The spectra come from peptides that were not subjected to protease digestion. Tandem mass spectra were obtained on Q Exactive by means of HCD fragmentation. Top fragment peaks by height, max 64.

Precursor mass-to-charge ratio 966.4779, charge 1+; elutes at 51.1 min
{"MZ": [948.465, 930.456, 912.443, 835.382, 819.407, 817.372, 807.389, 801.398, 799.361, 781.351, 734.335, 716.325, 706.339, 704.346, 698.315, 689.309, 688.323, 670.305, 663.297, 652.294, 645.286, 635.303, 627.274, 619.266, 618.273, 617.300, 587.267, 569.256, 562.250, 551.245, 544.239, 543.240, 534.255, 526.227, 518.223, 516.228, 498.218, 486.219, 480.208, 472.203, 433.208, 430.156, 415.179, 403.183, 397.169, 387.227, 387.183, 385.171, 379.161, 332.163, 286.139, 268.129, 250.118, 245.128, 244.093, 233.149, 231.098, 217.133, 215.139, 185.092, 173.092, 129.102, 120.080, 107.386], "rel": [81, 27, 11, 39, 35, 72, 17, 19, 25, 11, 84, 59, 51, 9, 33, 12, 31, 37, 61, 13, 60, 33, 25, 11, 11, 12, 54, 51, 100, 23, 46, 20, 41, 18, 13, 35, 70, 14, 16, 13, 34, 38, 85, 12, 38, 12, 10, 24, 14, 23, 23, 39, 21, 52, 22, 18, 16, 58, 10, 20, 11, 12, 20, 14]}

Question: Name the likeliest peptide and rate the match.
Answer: FPSTETATL
Match probability: 99%

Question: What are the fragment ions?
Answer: imm F = 120.080, int. TA = 173.092, int. PS = 185.092, y2-18 = 215.139, a2 = 217.133, int. TE = 231.098, y2 = 233.149, b2 = 245.128, int. PST-18 = 268.129, int. PST = 286.139, b3 = 332.163, y4-18 = 387.227, int. TETA = 403.183, int. PSTE = 415.179, b4 = 433.208, int. PSTET = 516.228, a5 = 534.255, b5-18 = 544.239, b5 = 562.250, int. PSTETA = 587.267, a6 = 635.303, b6-18 = 645.286, b6 = 663.297, y7-18 = 704.346, a7 = 706.339, b7-18 = 716.325, b7 = 734.335, y8-18 = 801.398, a8 = 807.389, b8-18 = 817.372, y8 = 819.407, b8 = 835.382, parent-18 = 948.465

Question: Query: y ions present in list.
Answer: y2 and y8.

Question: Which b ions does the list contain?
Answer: b2, b3, b4, b5, b6, b7 and b8.